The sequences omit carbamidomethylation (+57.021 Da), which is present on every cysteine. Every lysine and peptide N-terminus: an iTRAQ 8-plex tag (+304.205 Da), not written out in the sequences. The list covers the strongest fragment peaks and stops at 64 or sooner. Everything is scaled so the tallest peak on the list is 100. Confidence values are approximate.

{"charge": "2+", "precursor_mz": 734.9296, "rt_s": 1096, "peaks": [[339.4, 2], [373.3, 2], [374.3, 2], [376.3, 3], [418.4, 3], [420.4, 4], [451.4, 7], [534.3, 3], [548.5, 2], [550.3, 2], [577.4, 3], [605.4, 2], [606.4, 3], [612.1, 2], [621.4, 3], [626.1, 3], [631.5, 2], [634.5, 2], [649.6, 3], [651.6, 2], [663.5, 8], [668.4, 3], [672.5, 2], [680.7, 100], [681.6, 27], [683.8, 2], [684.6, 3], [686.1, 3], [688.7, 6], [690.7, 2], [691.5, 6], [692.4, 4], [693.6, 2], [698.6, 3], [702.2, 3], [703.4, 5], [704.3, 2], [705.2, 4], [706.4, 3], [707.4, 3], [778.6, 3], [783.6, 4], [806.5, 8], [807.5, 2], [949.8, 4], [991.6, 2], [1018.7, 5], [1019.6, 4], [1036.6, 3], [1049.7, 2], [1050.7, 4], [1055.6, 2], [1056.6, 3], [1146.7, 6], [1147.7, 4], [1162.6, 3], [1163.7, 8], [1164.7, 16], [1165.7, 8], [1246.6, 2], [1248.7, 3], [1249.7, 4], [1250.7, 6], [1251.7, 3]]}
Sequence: DRDDIVK [90%]
Share of listed intensity explained: 13%; Cleavages seen: 4 of 6; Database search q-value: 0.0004; Precursor neutral mass: 1467.845 Da
Interpreted peaks:
420.4: b1
451.4: y1
548.5: a2
691.5: b3
692.4: b3 M+1
778.6: y4
806.5: b4
807.5: b4 M+1
1018.7: b6
1019.6: b6 M+1
1049.7: y6

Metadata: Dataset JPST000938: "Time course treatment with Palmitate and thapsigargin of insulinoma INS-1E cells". The biological material was derived from Rattus rattus. The digestion used trypsin. Acquired on LTQ Orbitrap Velos with CID. Fragment m/z values are accurate only to about 0.5.